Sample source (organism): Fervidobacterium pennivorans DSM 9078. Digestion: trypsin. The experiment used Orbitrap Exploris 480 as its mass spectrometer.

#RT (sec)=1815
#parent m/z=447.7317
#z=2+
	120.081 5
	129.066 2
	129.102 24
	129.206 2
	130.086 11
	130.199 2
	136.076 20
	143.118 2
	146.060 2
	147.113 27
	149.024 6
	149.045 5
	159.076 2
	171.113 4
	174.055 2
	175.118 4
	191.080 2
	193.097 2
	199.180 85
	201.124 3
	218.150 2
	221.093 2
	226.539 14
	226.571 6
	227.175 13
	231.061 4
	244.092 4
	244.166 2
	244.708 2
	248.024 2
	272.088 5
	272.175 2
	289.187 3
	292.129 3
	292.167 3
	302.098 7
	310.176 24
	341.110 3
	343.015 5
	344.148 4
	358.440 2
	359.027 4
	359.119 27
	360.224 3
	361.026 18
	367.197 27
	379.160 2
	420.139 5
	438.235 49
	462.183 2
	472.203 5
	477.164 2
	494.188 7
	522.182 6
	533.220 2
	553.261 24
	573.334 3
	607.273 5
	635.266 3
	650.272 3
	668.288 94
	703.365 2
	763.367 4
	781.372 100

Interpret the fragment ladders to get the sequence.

The precursor ion at m/z 447.7317 carries charge 2+, so its neutral mass is 893.449 Da.

From the C-terminus, the y series, with water plus one proton (19.018) as its origin:
y1 147.113: +128.095 = K
y2 310.176: +163.063 = Y
y3 367.197: +57.021 = G
y4 438.235: +71.038 = A
y5 553.261: +115.026 = D
y6 668.288: +115.027 = D
y7 781.372: +113.084 = L/I
Delta mass, final y ion to intact peptide (MH+): 113.08 = L/I

The peptide in the match is ILDDAGYK, at 893.449 Da by calculation. Note that the steps do not separate L from I.

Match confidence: high, 99%
Peak identities: {"int. AG": 129.066, "y_1-H2O": 129.102, "y_1-NH3": 130.086, "imm Y": 136.076, "y_1": 147.113, "int. GY-CO": 193.097, "a_2": 199.180, "int. GY": 221.093, "b_2": 227.175, "int. DD": 231.061, "int. DAG": 244.092, "int. AGY": 292.129, "y_2-H2O": 292.167, "int. DDA": 302.098, "y_2": 310.176, "int. LDD": 344.148, "int. DDAG": 359.119, "y_3": 367.197, "y_4": 438.235, "y_5": 553.261, "y_6-H2O": 650.272, "y_6": 668.288, "y_7-H2O": 763.367, "y_7": 781.372}